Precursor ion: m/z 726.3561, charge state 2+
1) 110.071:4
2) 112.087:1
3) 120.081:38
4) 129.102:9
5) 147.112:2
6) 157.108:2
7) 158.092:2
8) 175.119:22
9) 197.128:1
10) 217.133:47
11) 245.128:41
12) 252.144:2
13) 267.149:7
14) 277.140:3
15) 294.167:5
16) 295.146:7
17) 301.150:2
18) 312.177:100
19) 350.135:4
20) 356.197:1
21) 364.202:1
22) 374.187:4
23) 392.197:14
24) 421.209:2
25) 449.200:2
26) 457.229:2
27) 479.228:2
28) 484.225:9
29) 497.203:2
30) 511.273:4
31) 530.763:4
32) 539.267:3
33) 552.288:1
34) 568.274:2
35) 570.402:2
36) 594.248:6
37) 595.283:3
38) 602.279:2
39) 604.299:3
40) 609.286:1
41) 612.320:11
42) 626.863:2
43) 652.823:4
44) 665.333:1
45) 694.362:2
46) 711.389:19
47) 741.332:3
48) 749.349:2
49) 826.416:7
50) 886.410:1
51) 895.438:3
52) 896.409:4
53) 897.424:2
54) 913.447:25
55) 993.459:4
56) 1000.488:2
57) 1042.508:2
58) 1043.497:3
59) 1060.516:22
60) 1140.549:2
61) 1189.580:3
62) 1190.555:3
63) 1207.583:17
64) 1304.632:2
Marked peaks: 175.119 -> y1, 312.177 -> y2, 484.225 -> y4, 612.320 -> y5, 711.389 -> y6, 356.197 -> y6++, 826.416 -> y7, 913.447 -> y8, 457.229 -> y8++, 1060.516 -> y9, 530.763 -> y9++, 1207.583 -> y10, 604.299 -> y10++, 1304.632 -> y11, 652.823 -> y11++, 245.128 -> b2, 392.197 -> b3, 539.267 -> b4, 157.108 -> y1-H2O, 158.092 -> y1-NH3, 294.167 -> y2-H2O, 694.362 -> y6-NH3, 895.438 -> y8-H2O, 1042.508 -> y9-H2O, 1043.497 -> y9-NH3, 1189.580 -> y10-H2O, 1190.555 -> y10-NH3, 374.187 -> b3-H2O, 217.133 -> a2, 364.202 -> a3, 511.273 -> a4, 267.149 -> int(FF-CO), 295.146 -> int(FF), 301.150 -> int(KGD), 350.135 -> int(FSD), 449.200 -> int(FSDV), 479.228 -> int(PFFS), 497.203 -> int(FFSD), 110.071 -> immonium H, 112.087 -> immonium R-NH3, 120.081 -> immonium F
Proposed sequence: FPFFSDVKGDHR
Confidence: almost certain, 99%
Calculated mass: 1450.6993 Da
Backbone bonds with an ion: 10 of 11
Residues the ladder does not order: G9-D10

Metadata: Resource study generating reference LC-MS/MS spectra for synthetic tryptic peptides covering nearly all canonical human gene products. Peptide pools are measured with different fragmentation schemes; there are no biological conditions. Experimental condition: run type: standard. Spectra were acquired by HCD fragmentation. Source: synthetic peptides.